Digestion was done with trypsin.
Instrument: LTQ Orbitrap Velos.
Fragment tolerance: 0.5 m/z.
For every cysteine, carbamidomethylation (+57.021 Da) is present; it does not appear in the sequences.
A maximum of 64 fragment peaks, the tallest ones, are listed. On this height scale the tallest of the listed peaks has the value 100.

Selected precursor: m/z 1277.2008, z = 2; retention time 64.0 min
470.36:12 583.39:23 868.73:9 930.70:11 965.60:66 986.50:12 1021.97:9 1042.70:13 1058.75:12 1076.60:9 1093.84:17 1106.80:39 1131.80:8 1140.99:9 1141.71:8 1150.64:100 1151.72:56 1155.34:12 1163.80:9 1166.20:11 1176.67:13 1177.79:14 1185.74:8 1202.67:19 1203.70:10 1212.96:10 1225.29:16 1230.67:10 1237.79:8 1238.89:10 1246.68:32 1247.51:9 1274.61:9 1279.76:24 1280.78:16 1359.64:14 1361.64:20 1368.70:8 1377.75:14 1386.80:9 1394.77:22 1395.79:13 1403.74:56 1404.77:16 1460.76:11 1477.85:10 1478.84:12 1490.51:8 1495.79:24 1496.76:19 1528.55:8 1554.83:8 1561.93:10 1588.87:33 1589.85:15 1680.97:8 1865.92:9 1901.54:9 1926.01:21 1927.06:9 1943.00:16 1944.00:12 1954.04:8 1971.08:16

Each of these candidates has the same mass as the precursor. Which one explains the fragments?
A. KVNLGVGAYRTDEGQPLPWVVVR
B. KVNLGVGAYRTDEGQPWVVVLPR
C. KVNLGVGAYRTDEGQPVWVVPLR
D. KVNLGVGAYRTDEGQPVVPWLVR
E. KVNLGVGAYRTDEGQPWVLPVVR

KVNLGVGAYRTDEGQPWVLPVVR (E).

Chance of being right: 99%
Peak assignments: 1150.64 (y10); 965.60 (y8); 1151.72 (y10 13C); 1403.74 (b13); 1106.80 (y20(2+)); 1588.87 (b15); 1246.68 (a12); 1495.79 (y13); 1279.76 (y11); 583.39 (y5); 1394.77 (y12); 1926.01 (y17-NH3); 1496.76 (y13 13C); 1943.00 (y17); 1280.78 (y11 13C); 1404.77 (b13 13C); 1971.08 (b18); 1589.85 (b15 13C); 1377.75 (y12-NH3); 1042.70 (b19(2+)); 1395.79 (y12 13C); 1058.75 (b10); 1944.00 (y17 13C); 1478.84 (y13-NH3); 470.36 (y4); 1460.76 (b14); 1477.85 (y13-H2O); 1274.61 (b12); 1927.06 (y17-NH3 13C); 1163.80 (y21(2+)); 1386.80 (b13-NH3); 1076.60 (y9-NH3); 1954.04 (b18-NH3); 1141.71 (b11-H2O)